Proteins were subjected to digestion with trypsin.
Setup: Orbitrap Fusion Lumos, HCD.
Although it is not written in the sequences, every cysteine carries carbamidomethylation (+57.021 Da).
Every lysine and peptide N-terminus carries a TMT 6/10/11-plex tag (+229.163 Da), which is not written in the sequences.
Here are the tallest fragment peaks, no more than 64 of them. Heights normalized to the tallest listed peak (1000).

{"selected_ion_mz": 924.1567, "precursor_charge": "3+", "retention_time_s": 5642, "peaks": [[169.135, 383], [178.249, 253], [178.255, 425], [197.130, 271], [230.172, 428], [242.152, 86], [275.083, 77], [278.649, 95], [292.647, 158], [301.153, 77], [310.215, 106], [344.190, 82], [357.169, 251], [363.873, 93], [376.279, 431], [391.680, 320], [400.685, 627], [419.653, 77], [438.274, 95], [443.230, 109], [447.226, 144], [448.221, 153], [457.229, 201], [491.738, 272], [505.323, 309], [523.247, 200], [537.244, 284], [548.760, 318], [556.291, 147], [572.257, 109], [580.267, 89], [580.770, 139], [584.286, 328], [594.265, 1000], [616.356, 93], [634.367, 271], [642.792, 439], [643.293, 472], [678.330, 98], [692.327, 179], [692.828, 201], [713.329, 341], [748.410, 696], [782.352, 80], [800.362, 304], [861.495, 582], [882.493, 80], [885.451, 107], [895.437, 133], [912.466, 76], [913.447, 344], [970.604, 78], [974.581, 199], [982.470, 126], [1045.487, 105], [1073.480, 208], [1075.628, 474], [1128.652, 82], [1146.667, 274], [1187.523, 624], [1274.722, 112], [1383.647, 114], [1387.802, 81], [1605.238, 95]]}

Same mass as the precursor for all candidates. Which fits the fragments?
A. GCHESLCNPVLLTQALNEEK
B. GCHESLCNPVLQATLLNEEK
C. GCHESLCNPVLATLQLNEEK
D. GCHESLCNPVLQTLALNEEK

B. Matched b and y fragment ions: 23 for A, 26 for B, 23 for C and 24 for D.

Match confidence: 99%
Ion assignments: [(169.135, "int. PV-CO"), (197.130, "int. PV"), (230.172, "cleaved tag"), (242.152, "int. LQ"), (275.083, "int. CN"), (292.647, "b3^2"), (301.153, "int. QAT"), (310.215, "int. PVL"), (357.169, "b4^2"), (376.279, "y1"), (391.680, "b5-H2O^2"), (400.685, "b5^2"), (438.274, "int. PVLQ"), (447.226, "b2"), (448.221, "b6-H2O^2"), (457.229, "b6^2"), (505.323, "y2"), (537.244, "b7^2"), (556.291, "a3"), (584.286, "b3"), (594.265, "b8^2"), (616.356, "y3-H2O"), (634.367, "y3"), (642.792, "b9^2"), (643.293, "b9^2 iso1"), (692.327, "b10^2"), (692.828, "b10^2 iso1"), (713.329, "b4"), (748.410, "y4"), (782.352, "b5-H2O"), (800.362, "b5"), (861.495, "y5"), (885.451, "a6"), (895.437, "b6-H2O"), (913.447, "b6"), (974.581, "y6"), (1045.487, "a7"), (1073.480, "b7"), (1075.628, "y7"), (1128.652, "y8-H2O"), (1146.667, "y8"), (1187.523, "b8"), (1274.722, "y9"), (1383.647, "b10"), (1387.802, "y10")]